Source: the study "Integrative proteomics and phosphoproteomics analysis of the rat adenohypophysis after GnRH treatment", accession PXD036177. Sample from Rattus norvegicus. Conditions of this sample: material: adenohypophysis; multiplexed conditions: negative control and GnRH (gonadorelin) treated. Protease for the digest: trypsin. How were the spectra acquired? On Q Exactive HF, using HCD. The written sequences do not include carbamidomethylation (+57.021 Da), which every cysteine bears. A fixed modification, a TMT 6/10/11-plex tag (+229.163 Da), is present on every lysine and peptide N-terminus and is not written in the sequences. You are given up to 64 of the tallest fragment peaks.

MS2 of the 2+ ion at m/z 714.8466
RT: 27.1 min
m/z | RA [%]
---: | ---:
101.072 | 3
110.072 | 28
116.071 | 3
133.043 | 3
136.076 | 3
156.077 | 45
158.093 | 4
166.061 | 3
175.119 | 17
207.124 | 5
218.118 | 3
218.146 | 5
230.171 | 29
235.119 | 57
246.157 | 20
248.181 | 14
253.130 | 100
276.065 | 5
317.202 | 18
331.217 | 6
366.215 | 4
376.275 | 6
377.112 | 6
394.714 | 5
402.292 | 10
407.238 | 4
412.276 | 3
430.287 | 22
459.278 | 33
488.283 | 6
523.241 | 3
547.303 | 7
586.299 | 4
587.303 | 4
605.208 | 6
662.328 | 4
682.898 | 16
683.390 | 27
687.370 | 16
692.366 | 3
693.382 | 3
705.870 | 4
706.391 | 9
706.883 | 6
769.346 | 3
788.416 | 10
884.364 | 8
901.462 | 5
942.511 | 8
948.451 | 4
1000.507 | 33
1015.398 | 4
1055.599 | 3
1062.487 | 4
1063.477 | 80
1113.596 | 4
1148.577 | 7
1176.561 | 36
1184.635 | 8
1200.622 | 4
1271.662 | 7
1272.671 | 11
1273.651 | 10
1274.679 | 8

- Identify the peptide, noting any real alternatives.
  TQPMTCDLPH (99%)

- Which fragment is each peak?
  253.130 y2, 1063.477 b7, 235.119 y2-H2O, 156.077 y1, 1176.561 b8, 459.278 b2, 230.171 whole tag, 110.072 immonium H, 687.370 b4, 788.416 b5, 605.208 int. PMTCD, 331.217 b1, 377.112 int. TCD, 276.065 int. CD, 366.215 y3, 948.451 b6, 133.043 immonium C(cam), 101.072 immonium Q

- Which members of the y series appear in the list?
  y1, y2 and y3.

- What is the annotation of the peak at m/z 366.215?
  m/z 366.215 is y3: the last 3 residues (LPH), charge 1+.